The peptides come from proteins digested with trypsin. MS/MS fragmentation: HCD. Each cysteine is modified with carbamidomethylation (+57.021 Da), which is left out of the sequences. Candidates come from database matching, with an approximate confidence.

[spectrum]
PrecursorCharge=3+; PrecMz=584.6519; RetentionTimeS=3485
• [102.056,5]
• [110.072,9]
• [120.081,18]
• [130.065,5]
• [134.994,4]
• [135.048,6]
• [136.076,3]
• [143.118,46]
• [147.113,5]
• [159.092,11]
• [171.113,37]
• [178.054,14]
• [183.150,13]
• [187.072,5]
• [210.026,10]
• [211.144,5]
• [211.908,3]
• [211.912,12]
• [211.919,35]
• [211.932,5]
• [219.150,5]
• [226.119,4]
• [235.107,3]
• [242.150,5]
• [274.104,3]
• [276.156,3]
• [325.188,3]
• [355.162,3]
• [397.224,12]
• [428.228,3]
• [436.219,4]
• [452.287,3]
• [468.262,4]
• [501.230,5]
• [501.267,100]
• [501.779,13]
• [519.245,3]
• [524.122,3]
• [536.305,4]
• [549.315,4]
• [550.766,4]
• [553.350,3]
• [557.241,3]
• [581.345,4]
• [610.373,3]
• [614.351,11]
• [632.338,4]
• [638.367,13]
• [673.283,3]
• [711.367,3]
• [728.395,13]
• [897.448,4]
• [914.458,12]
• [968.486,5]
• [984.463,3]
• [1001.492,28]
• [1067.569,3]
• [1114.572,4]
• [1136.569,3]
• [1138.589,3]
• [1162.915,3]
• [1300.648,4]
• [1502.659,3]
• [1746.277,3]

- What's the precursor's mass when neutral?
  From (m/z − 1.00728) × 3 we get 1750.934 Da.

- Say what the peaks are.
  {"y1": 147.11, "y2": 276.16, "y4": 501.27, "y5": 614.35, "y6": 728.40, "y8": 914.46, "y9": 1001.49, "y10": 1114.57, "y11": 1300.65, "b2": 171.11, "b3": 242.15, "b5": 452.29, "b6": 638.37, "b11": 1138.59, "y6-NH3": 711.37, "y9-NH3": 984.46, "a2": 143.12, "a6": 610.37, "PI-CO internal": 183.15, "GE internal": 187.07, "PI internal": 211.14, "PQ internal": 226.12, "SGE internal": 274.10, "NIP internal": 325.19, "PQE internal": 355.16, "PIW internal": 397.22, "APIW internal": 468.26, "Imm-E": 102.06, "Imm-W": 159.09}

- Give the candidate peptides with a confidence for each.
  1. GIAPIWISGENIPQEK (99%)